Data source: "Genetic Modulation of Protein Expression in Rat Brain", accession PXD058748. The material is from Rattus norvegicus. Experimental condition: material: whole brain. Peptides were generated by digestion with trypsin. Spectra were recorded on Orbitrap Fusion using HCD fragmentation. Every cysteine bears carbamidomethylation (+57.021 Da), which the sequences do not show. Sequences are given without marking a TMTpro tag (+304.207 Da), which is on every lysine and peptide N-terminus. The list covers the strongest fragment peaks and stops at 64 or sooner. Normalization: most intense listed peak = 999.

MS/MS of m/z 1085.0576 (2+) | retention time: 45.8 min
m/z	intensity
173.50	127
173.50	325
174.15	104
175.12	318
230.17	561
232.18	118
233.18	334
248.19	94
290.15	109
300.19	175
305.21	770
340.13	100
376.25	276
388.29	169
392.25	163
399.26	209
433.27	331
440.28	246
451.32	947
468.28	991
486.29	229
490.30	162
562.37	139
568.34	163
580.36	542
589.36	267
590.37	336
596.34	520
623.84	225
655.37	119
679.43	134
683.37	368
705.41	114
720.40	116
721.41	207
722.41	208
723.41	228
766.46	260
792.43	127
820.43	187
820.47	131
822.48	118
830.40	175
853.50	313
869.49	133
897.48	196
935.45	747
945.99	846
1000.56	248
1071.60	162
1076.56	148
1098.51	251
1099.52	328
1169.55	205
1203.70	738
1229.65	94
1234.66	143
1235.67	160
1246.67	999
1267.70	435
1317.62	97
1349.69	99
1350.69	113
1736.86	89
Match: YQSHDYAFSSVEK
Assignment confidence: firm, 99%
Modified residues: only the fixed ones
Chemical formula: C86[13C]14H147N19[15N]4O30
Mass error: -1.3 ppm
Matched intensity: 46%
Bond coverage: 12 of 12
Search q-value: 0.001
Protein: Prenylcysteine oxidase 1 (Pcyox1, Q99ML5)
Taxon: Rattus norvegicus
Observed mass: 2168.101 Da
Residues whose order the peaks leave open: none
Identified fragments:
| m/z | ion |
|---|---|
| 305.21 | intact tag |
| 340.13 | int(SHD) |
| 440.28 | a1 |
| 451.32 | y1 |
| 468.28 | b1 |
| 568.34 | a2 |
| 580.36 | y2 |
| 596.34 | b2 |
| 655.37 | a3 |
| 679.43 | y3 |
| 683.37 | b3 |
| 766.46 | y4 |
| 792.43 | a4 |
| 820.43 | b4 |
| 853.50 | y5 |
| 935.45 | b5 |
| 1000.56 | y6 |
| 1071.60 | y7 |
| 1076.56 | precursor-NH3(2+) |
| 1098.51 | b6 |
| 1099.52 | b6+i |
| 1169.55 | b7 |
| 1234.66 | y8 |
| 1235.67 | y8+i |
| 1349.69 | y9 |
| 1350.69 | y9+i |